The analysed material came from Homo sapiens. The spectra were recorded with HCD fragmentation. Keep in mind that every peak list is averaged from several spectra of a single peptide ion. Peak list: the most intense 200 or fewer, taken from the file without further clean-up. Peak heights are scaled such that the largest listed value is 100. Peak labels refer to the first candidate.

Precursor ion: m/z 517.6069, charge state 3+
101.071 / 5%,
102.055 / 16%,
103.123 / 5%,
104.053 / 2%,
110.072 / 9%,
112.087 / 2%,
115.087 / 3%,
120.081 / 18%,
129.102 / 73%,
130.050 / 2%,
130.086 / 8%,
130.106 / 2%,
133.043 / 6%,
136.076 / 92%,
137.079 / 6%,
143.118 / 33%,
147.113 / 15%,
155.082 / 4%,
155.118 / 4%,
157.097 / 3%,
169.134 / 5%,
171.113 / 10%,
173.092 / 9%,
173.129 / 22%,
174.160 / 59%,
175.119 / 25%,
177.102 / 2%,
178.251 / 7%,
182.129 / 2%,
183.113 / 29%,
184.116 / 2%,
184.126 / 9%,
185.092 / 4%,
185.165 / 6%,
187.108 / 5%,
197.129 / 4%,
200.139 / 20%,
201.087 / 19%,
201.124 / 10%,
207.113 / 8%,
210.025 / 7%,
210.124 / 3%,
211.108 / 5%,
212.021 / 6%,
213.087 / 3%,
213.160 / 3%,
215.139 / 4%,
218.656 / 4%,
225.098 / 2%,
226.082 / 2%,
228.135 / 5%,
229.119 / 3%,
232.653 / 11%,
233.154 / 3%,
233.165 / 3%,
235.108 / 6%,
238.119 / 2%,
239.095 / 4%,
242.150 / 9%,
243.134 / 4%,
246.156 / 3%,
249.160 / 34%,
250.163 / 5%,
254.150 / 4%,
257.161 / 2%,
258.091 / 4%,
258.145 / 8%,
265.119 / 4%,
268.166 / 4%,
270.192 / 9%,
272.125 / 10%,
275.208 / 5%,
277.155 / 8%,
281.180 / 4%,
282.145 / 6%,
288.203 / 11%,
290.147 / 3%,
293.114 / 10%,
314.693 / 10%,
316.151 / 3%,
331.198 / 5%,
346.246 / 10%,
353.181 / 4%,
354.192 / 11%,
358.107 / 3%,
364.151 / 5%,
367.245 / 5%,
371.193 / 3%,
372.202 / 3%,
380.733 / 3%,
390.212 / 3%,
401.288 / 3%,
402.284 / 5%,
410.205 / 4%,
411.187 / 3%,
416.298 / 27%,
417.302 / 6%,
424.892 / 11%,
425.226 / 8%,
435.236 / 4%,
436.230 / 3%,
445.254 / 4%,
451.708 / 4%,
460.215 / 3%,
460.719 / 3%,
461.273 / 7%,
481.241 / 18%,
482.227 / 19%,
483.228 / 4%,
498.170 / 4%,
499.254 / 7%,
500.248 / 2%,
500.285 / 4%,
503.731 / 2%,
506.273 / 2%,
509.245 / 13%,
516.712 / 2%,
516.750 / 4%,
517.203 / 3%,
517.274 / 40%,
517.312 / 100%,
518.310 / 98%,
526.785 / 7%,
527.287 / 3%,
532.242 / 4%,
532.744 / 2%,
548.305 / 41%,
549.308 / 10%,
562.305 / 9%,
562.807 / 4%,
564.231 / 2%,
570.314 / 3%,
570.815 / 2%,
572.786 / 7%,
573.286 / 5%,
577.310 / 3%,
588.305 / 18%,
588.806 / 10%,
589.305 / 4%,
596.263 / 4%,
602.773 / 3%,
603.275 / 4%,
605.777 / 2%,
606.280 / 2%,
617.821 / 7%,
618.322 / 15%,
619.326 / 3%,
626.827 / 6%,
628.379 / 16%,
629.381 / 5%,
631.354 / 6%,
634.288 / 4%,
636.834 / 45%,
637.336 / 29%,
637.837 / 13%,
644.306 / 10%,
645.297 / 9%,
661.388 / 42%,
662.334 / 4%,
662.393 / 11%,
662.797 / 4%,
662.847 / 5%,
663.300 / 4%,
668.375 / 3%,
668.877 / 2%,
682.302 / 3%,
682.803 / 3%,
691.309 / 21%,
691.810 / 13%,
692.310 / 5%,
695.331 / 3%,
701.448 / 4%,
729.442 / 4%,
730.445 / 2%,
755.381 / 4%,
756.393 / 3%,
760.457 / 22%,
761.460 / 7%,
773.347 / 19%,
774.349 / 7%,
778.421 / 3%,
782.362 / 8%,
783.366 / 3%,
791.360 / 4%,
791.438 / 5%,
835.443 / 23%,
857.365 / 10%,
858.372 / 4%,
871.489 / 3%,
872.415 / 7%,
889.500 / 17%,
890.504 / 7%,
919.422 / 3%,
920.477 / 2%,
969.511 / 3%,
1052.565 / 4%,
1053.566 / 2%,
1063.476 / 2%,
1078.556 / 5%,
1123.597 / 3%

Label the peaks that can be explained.
147.113,y1 +K
275.208,y2 +K
346.246,y3 +A
461.273,y4 +D
548.305,y5 +S
661.388,y6 +L
331.198,y6^2+
760.457,y7 +V
380.733,y7^2+
889.500,y8 +E
445.254,y8^2+
1052.565,y9 +Y
526.785,y9^2+
1123.597,y10 +A
562.305,y10^2+
626.827,y11^2+ +E
228.135,b2 +QV
499.254,b5 +AEA
791.360,b7 +YE
129.102,y1-H2O
130.086,y1-NH3
871.489,y8-H2O
617.821,y11-H2O^2+
210.124,b2-H2O
211.108,b2-NH3
282.145,b3-NH3
410.205,b4-H2O
411.187,b4-NH3
481.241,b5-H2O
482.227,b5-NH3
644.306,b6-H2O
773.347,b7-H2O
872.415,b8-H2O
101.071,a1
200.139,a2
272.125,int. AEA
316.151,int. LSD
364.151,int. EAY
371.193,int. VAEA
102.055,immonium E
136.076,immonium Y
130.106,y1-H2O isotope
137.079,immonium Y isotope
483.228,b5-NH3 isotope
527.287,y9^2+ isotope
549.308,y5 isotope
562.807,y10^2+ isotope
662.393,y6 isotope
761.460,y7 isotope
774.349,b7-H2O isotope
890.504,y8 isotope
1053.566,y9 isotope

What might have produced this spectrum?
1. QVAEAYEVLSDAKK	99%